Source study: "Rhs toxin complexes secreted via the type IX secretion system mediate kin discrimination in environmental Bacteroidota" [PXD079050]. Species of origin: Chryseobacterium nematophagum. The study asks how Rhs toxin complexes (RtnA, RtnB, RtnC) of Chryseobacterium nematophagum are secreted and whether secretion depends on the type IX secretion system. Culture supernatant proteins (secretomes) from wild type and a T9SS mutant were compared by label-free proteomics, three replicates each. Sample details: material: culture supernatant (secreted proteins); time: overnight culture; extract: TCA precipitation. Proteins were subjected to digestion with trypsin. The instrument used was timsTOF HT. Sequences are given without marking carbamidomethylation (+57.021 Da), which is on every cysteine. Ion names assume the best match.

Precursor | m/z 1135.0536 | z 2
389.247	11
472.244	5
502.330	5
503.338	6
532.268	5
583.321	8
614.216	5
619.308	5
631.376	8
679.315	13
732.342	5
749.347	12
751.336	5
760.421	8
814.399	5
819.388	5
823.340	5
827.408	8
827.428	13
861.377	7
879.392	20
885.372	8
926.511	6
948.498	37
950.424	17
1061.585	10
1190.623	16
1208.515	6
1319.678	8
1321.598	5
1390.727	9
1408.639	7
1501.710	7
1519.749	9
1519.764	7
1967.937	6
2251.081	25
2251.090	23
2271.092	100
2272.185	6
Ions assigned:
y3: 389.247
y4: 502.330
b5-H2O: 532.268
y5: 631.376
b6: 679.315
b7-H2O: 732.342
y6: 760.421
b8-H2O: 861.377
b8: 879.392
y8: 948.498
b9: 950.424
y9: 1061.585
y10: 1190.623
b11: 1208.515
y11: 1319.678
b12: 1321.598
y12: 1390.727
b13: 1408.639
y13-H2O: 1501.710
y13: 1519.749
y17: 1967.937
Candidates, best first:
- MGLTFEAEAEEISTEEIITR	99%
Formula: C97H157N23O37S
Calculated mass: 2268.0831 Da
Matched intensity: 46%
Bond coverage: 13 of 19
Order not fixed by the main ion series: M1-L3, T4-E6, I18-R20